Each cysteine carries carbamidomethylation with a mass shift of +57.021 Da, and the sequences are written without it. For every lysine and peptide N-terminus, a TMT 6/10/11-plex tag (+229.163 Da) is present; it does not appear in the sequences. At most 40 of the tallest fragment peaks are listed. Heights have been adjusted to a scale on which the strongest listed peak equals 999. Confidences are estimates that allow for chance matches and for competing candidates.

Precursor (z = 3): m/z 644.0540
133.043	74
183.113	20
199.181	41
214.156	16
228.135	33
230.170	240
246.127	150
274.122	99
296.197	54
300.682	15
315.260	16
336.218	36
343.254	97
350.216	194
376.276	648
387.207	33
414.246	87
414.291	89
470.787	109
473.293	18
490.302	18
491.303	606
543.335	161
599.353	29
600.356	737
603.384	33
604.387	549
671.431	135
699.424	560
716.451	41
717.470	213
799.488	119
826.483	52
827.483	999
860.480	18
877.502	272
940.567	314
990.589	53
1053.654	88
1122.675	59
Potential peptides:
  LAEGVQLLCLIDK (very high, 99%)
Mods: only the fixed ones; Formula: C81[13C]8H154N18[15N]2O24S; Monoisotopic mass: 1929.1375 Da; Share of listed intensity explained: 89%; Organism: Homo sapiens; Neutral mass: 1929.140 Da; Order not fixed by the main ion series: none
Explained peaks:
y1+ +K 376.276
y2+ +D 491.303
y3+ +I 604.387
y4+ +L 717.470
y5+ +C 877.502
y6+ +L 990.589
b1+ +L 343.254
b2+ +A 414.291
b3+ +E 543.335
b4+ +G 600.356
b5+ +V 699.424
b6+ +Q 827.483
b7+ +L 940.567
b8+ +L 1053.654
y2-H2O+ 473.293
y5-NH3+ 860.480
a1+ 315.260
a5+ 671.431
a6+ 799.488
int. VQ 228.135
int. LC-CO 246.127
int. LC 274.122
int. LLC 387.207
C(cam) immonium 133.043
tag ion 230.170

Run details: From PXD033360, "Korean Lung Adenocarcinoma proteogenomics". The sample was prepared from Homo sapiens. The sample: material: lung tissue; clinical group: never-smoker lung adenocarcinoma without EGFR or ALK alteration; extract: tryptic peptides, high-pH reversed-phase fraction, global proteome; fraction: 18. Proteins were cut into peptides with trypsin. Fragmentation was carried out by HCD, with Q Exactive as the instrument.